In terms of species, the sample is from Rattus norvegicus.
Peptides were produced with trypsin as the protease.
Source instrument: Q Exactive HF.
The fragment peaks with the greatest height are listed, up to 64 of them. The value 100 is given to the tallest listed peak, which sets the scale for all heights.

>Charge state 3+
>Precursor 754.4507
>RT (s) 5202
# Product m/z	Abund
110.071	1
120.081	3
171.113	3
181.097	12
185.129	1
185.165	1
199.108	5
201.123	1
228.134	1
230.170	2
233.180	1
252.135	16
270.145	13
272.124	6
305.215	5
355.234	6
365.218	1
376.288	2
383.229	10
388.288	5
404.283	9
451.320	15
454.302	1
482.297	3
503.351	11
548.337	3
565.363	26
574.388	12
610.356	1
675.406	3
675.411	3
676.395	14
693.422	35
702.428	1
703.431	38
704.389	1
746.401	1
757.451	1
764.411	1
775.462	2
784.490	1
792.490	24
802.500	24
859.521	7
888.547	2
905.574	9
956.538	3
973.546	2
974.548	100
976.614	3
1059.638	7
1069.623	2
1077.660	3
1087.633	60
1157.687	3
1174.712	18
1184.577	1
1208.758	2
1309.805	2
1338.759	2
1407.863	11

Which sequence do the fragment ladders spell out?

The precursor ion (m/z 754.4507, charge 3+) has a neutral mass of 2260.330 Da.

In the y series, reading runs from the C-terminus and begins at water plus a proton (19.018):
y1 451.320: +432.302 = K(+304.21)
y2 565.363: +114.043 = N
y3 693.422: +128.059 = Q
y4 792.490: +99.068 = V
y5 905.574: +113.084 = L/I
y6 976.614: +71.040 = A
y7 1077.660: +101.046 = T
y8 1174.712: +97.052 = P
The whole peptide (MH+) lies 1086.63 above the last y ion, matching an unresolved gap

The b series is read from the N-terminus and starts from a proton (1.007):
b1 404.283: +403.276 = V with the terminal +304.21
b2 503.351: +99.068 = V
b3 574.388: +71.037 = A
b4 703.431: +129.043 = E
b5 802.500: +99.069 = V
b6 859.521: +57.021 = G
b7 974.548: +115.027 = D
b8 1087.633: +113.085 = L/I

The match is the peptide (tmtpro)-VVAEVGDIPTALVQNK(tmtpro). Its calculated mass is 2260.329 Da. Telling L from I takes more than these masses.

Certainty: 99%
Assigned peaks: 451.32 y1, 565.36 y2, 693.42 y3, 792.49 y4, 905.57 y5, 976.61 y6, 1077.66 y7, 1174.71 y8, 404.28 b1, 503.35 b2, 574.39 b3, 703.43 b4, 802.50 b5, 859.52 b6, 974.55 b7, 1087.63 b8, 548.34 y2-NH3, 675.41 y3-H2O, 676.40 y3-NH3, 775.46 y4-NH3, 888.55 y5-NH3, 1157.69 y8-NH3, 784.49 b5-H2O, 956.54 b7-H2O, 1069.62 b8-H2O, 1338.76 b11-H2O, 376.29 a1, 1059.64 a8, 171.11 int VA, 181.10 int PT-H2O, 185.13 int AL, 199.11 int PT, 228.13 int VQ, 252.14 int PTA-H2O, 270.15 int PTA, 272.12 int VGD, 383.23 int IPTA, 482.30 int PTALV, 610.36 int PTALVQ, 305.22 tag ion